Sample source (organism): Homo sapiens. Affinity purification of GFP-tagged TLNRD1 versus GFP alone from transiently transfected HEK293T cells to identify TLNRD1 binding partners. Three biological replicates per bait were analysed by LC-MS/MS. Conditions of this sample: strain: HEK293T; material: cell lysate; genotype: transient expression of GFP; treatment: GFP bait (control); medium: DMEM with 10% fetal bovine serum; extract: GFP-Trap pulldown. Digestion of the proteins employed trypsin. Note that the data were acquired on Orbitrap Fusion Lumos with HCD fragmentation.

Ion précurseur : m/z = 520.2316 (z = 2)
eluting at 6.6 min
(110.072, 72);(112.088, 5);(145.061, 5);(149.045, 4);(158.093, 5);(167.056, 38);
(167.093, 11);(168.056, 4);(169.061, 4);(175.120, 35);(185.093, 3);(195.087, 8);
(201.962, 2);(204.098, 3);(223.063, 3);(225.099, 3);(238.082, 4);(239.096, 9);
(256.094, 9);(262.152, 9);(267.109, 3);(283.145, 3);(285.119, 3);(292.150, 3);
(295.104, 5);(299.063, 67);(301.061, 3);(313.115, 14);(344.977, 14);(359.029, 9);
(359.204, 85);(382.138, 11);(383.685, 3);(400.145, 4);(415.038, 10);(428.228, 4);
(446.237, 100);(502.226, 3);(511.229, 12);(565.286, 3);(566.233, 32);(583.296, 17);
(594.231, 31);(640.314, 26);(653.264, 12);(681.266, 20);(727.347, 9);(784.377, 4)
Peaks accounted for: 175.120 -> y1, 262.152 -> y2, 359.204 -> y3, 446.237 -> y4, 583.296 -> y5, 292.150 -> y5^2, 640.314 -> y6, 727.347 -> y7, 784.377 -> y8, 169.061 -> b2, 256.094 -> b3, 313.115 -> b4, 400.145 -> b5, 594.231 -> b7, 681.266 -> b8, 158.093 -> y1-NH3, 428.228 -> y4-H2O, 565.286 -> y5-H2O, 283.145 -> y5-H2O^2, 383.685 -> y8-H2O^2, 238.082 -> b3-H2O, 295.104 -> b4-H2O, 382.138 -> b5-H2O, 285.119 -> a4, 566.233 -> a7, 653.264 -> a8, 511.229 -> prec-H2O^2, 145.061 -> int. GS, 167.093 -> int. GH-CO, 185.093 -> int. SP, 195.087 -> int. GH, 225.099 -> int. HS, 110.072 -> immonium H, 112.088 -> immonium R-NH3
Peptide call: (pyro)-QGSGSGHSPSR
Assignment confidence: confident
Molecular formula: C40H62N16O17; Theoretical neutral mass: 1038.4479 Da; Precursor error: +0.7 ppm; Matched intensity: 77%; Bond coverage: 9 of 10; Protein: Hornerin (HRNR, Q86YZ3); Protein's organism: Homo sapiens; Order not shown by the fragments: Q1-G2